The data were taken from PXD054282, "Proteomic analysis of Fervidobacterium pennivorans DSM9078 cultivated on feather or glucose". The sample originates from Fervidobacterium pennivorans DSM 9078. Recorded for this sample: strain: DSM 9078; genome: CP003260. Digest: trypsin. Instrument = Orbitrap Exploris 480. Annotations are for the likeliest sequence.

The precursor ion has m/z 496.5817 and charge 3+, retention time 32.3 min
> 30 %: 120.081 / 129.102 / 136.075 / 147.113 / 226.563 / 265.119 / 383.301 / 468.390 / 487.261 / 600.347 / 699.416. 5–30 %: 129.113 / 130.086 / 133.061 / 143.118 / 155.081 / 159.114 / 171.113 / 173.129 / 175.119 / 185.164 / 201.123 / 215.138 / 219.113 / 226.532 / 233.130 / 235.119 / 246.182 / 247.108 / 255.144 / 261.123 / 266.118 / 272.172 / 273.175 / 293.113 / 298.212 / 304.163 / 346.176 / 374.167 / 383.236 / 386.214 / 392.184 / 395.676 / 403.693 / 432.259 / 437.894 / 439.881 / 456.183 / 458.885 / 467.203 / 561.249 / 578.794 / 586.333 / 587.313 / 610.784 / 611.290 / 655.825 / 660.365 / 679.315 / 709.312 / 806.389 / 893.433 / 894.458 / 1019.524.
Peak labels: {"175.119": "y1 +R", "304.163": "y2 +E", "432.259": "y3 +K", "273.175": "y4^2+ +L", "660.365": "y5 +D", "610.784": "y9^2+", "439.881": "y10^3+ +P", "458.885": "y11^3+ +G", "171.113": "b2 +IG", "578.794": "y9-CH4SO^2+", "679.315": "y11-NH3^2+", "143.118": "a2", "120.081": "imm(F)", "129.113": "imm(R)", "611.290": "y9^2+ 13C"}
Interpretation: IGPHM(ox)FEDLKER - 0.90
Elemental formula: C65H102N18O20S | Error: -0.4 ppm | Intensity explained: 18% | Backbone bonds with an ion: 8 of 11 | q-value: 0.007 | Organism: Fervidobacterium pennivorans | Observed mass: 1486.723 Da